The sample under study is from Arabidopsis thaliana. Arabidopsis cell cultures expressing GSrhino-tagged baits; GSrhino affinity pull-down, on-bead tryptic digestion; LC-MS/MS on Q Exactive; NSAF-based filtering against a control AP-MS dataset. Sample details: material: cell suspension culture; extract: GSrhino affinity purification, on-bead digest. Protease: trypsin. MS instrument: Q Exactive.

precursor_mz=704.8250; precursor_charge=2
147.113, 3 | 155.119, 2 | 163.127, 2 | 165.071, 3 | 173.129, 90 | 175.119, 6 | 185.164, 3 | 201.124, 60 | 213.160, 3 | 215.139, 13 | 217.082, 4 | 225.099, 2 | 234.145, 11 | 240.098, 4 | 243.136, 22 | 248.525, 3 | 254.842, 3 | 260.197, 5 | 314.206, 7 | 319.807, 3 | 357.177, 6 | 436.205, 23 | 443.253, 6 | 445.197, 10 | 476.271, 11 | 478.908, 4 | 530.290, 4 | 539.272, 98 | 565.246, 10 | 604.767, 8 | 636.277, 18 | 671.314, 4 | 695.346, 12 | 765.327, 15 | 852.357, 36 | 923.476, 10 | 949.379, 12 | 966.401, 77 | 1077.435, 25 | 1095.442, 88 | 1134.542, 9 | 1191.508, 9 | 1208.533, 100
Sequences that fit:
#1 TVIENSEAESDSK (0.99)
Modifications: none
Formula: C56H93N15O27
Theoretical neutral mass: 1407.6365 Da
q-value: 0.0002
Stretches of unproven order: T1-V2, E7-A8, S10-D11
Marked peaks: 1208.533 is y11, 173.129 is a2, 1095.442 is y10, 966.401 is y9, 201.124 is b2, 852.357 is y8, 1077.435 is y10-H2O, 436.205 is y4, 243.136 is IE internal, 765.327 is y7, 215.139 is IE-CO internal, 949.379 is y9-NH3, 234.145 is y2, 565.246 is y5, 1191.508 is y11-NH3, 604.767 is y11^2+, 314.206 is b3, 443.253 is b4, 357.177 is IEN internal, 217.082 is SE internal, 213.160 is VI internal, 147.113 is y1, 185.164 is VI-CO internal